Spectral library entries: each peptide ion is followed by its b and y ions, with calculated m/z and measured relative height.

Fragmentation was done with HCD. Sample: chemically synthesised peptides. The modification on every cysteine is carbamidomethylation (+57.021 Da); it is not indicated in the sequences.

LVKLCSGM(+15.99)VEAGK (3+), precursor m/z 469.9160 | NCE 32
147.113 , 24 <y1>
204.134 , 37 <y2>
213.160 , 27 <b2>
252.145 , 3 <y5++>
275.171 , 63 <y3>
307.688 , 1 <b5++>
325.663 , 2 <y6++>
341.255 , 11 <b3>
379.715 , 6 <b7++>
404.214 , 47 <y4>
453.233 , 2 <b8++>
454.339 , 8 <b4>
477.705 , 5 <y9++>
503.282 , 57 <y5>
598.294 , 100 <y11++>
614.369 , 2 <b5>
647.828 , 60 <y12++>
650.318 , 15 <y6>
707.339 , 20 <y7>
758.423 , 15 <b7>
794.371 , 26 <y8>
905.458 , 6 <b8>
954.402 , 35 <y9>
1067.486 , 38 <y10>

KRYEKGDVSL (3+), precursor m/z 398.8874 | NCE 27
132.102 , 100 <y1>
219.134 , 44 <y2>
285.203 , 3 <b2>
353.206 , 7 <b5++>
381.716 , 6 <b6++>
439.230 , 64 <b7++>
488.764 , 64 <b8++>
532.280 , 100 <b9++>
577.309 , 13 <b4>
705.404 , 7 <b5>
762.426 , 4 <b6>
877.453 , 10 <b7>

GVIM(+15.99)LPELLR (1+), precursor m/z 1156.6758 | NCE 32
175.119 , 100 <y1>
270.181 , 27 <b3>
288.203 , 9 <y2>
401.287 , 60 <y3>
417.217 , 26 <b4>
530.301 , 14 <b5>
627.382 , 51 <y5>
740.466 , 38 <y6>
869.480 , 8 <b8>

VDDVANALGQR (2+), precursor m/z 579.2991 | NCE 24
175.119 , 6 <y1>
215.103 , 27 <b2>
303.178 , 4 <y2>
330.130 , 63 <b3>
360.199 , 39 <y3>
365.204 , 1 <y7++>
414.738 , 1 <y8++>
429.198 , 18 <b4>
472.251 , 5 <y9++>
473.283 , 29 <y4>
500.235 , 10 <b5>
529.765 , 2 <y10++>
544.320 , 22 <y5>
614.278 , 4 <b6>
658.363 , 53 <y6>
685.315 , 7 <b7>
729.400 , 100 <y7>
798.399 , 4 <b8>
828.469 , 14 <y8>
943.496 , 29 <y9>
1058.522 , 13 <y10>

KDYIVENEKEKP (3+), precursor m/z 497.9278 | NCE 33
116.071 , 100 <y1>
204.100 , 3 <b3++>
244.129 , 17 <b2>
244.166 , 9 <y2>
251.155 , 3 <y4++>
372.698 , 7 <y6++>
373.208 , 6 <y3>
407.193 , 13 <b3>
486.753 , 7 <y8++>
501.303 , 10 <y4>
520.277 , 29 <b4>
543.295 , 7 <y9++>
619.345 , 17 <b5>
624.809 , 9 <b10++>
682.341 , 9 <y11++>
688.856 , 7 <b11++>
744.389 , 9 <y6>
748.388 , 7 <b6>
862.430 , 4 <b7>
873.431 , 13 <y7>
972.500 , 13 <y8>
991.473 , 3 <b8>
1085.584 , 3 <y9>
1248.611 , 3 <b10>

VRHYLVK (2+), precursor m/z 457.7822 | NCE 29
147.113 , 69 <y1>
246.181 , 40 <y2>
256.177 , 7 <b2>
278.653 , 23 <b4++>
335.195 , 55 <b5++>
359.265 , 5 <y3>
384.729 , 12 <b6++>
393.236 , 17 <b3>
408.248 , 2 <y6++>
522.329 , 3 <y4>
556.299 , 42 <b4>
659.388 , 7 <y5>
669.383 , 100 <b5>
768.452 , 71 <b6>

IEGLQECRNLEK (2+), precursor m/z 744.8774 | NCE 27
147.113 , 24 <y1>
243.134 , 22 <b2>
276.155 , 18 <y2>
300.155 , 23 <b3>
389.239 , 3 <y3>
413.239 , 8 <b4>
503.282 , 3 <y4>
538.761 , 10 <y8++>
541.298 , 4 <b5>
550.761 , 10 <b9++>
595.303 , 7 <y9++>
607.303 , 9 <b10++>
623.814 , 100 <y10++>
659.383 , 5 <y5>
670.341 , 4 <b6>
671.825 , 13 <b11++>
688.335 , 39 <y11++>
819.414 , 15 <y6>
948.457 , 20 <y7>
986.472 , 4 <b8>
1076.515 , 25 <y8>
1100.515 , 15 <b9>
1189.599 , 2 <y9>
1213.599 , 19 <b10>
1246.621 , 22 <y10>
1342.642 , 27 <b11>
1375.663 , 3 <y11>

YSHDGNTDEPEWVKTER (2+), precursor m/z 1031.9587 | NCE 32
175.119 , 21 <y1>
304.162 , 6 <y2>
388.162 , 28 <b3>
405.209 , 26 <y3>
503.188 , 45 <b4>
522.777 , 1 <y8++>
533.304 , 37 <y4>
560.210 , 8 <b5>
632.373 , 21 <y5>
674.253 , 16 <b6>
775.301 , 7 <b7>
780.868 , 10 <y13++>
818.452 , 25 <y6>
829.858 , 2 <b14++>
838.382 , 9 <y14++>
890.328 , 31 <b8>
906.911 , 100 <y15++>
947.495 , 5 <y7>
950.427 , 33 <y16++>
1019.370 , 30 <b9>
1044.547 , 91 <y8>
1173.590 , 50 <y9>
1245.465 , 6 <b11>
1288.617 , 22 <y10>
1389.664 , 22 <y11>
1431.545 , 5 <b12>
1503.707 , 8 <y12>
1530.613 , 6 <b13>
1560.729 , 30 <y13>
1675.756 , 15 <y14>

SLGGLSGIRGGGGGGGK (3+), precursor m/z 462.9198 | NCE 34
147.113 , 7 <y1>
201.123 , 11 <b2>
204.134 , 6 <y2>
258.145 , 2 <b3>
261.156 , 4 <y3>
315.166 , 2 <b4>
318.177 , 2 <y4>
375.199 , 1 <y5>
436.738 , 5 <y11++>
480.254 , 16 <y12++>
536.797 , 6 <y13++>
546.263 , 4 <y8>
565.307 , 12 <y14++>
593.818 , 100 <y15++>
650.360 , 1 <y16++>
702.364 , 3 <y9>
872.470 , 5 <y11>
959.502 , 8 <y12>

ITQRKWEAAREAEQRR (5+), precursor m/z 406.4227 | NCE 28
175.119 , 14 <y1>
215.139 , 7 <b2>
230.143 , 100 <y3++>
330.183 , 11 <y5++>
362.864 , 32 <y9+++>
394.704 , 4 <y6++>
405.878 , 14 <y10+++>
407.240 , 5 <b6++>
457.249 , 2 <b11+++>
467.904 , 23 <y11+++>
471.761 , 2 <b7++>
510.603 , 7 <y12+++>
523.943 , 9 <b13+++>
543.792 , 4 <y9++>
608.313 , 2 <y10++>